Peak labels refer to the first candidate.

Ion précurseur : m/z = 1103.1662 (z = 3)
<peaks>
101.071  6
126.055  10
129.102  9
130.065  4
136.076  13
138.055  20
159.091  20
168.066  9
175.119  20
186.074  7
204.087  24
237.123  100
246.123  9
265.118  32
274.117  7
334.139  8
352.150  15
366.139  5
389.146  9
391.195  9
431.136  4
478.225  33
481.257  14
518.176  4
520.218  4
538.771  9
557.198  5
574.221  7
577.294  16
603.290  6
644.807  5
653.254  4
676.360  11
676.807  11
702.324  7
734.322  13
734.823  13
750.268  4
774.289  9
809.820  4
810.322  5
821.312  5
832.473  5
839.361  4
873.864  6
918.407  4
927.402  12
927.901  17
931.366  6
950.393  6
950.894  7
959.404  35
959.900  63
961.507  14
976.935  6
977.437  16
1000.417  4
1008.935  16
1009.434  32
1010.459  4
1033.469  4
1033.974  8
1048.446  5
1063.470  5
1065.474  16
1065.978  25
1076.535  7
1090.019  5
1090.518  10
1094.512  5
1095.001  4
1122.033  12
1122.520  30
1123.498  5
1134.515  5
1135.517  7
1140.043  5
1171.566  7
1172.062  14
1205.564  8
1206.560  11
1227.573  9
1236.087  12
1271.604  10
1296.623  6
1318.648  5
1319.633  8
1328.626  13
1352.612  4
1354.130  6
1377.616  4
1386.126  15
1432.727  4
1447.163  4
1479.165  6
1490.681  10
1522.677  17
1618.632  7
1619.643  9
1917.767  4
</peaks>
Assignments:
- 175.12: y1 +R
- 391.20: y3 +SE
- 478.23: y4 +S
- 577.29: y5 +V
- 676.36: y6 +V
- 832.47: y7 +R
- 961.51: y8 +E
- 481.26: y8^2
- 1076.54: y9 +D
- 538.77: y9^2
- 1205.56: y10 +E
- 603.29: y10^2
- 1352.61: y11 +M(+15.99)
- 676.81: y11^2
- 734.32: y12^2 +D
- 1618.63: y13 +C(+47.98)
- 809.82: y13^2
- 873.86: y14^2 +K
- 959.40: y16^2 +GN
- 1008.94: y17^2 +V
- 1171.57: y20^2 +VLL
- 265.12: b2 +TY
- 352.15: b3 +S
- 653.25: b5 +WD
- 1065.47: b9
- 644.81: y11-CH4SO^2
- 702.32: y12-CH4SO^2
- 927.40: y16-CH4SO^2
- 950.39: y16-H2O^2
- 950.89: y16-NH3^2
- 976.94: y17-CH4SO^2
- 1000.42: y17-NH3^2
- 334.14: b3-H2O
- 520.22: b4-H2O
- 750.27: b6-NH3
- 821.31: b7-NH3
- 1048.45: b9-NH3
- 237.12: a2
- 246.12: internal SW-CO
- 274.12: internal SW
- 389.15: internal SWD
- 101.07: imm(Q)
- 136.08: imm(Y)
- 159.09: imm(W)
- 734.82: y12^2 13C
- 810.32: y13^2 13C
- 927.90: y16-CH4SO^2 13C
- 959.90: y16^2 13C
- 1009.43: y17^2 13C
- 1172.06: y20^2 13C
- 1206.56: y10 13C
- 1619.64: y13 13C
Matches:
* TYSWDNAQVLLVGNKC(+47.98)DM(+15.99)EDERVVSSER (probable)
Chemical formula: C136H215N39O53S2
Monoisotopic mass: 3306.4769 Da
Error: -0.0 ppm
Share of listed intensity explained: 64%
Bonds covered: 20 of 27
Protein match: Ras-related protein Rab-3A (Rab3a, P63011)
Protein positions: 122-149
Species: Mus musculus
Residues the ladder does not order: T1-Y2, W4-D5, N6-Q8, G13-N14, S26-E27

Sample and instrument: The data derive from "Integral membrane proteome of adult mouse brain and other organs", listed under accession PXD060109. Organism of origin: Mus musculus. The peptides result from digestion with trypsin.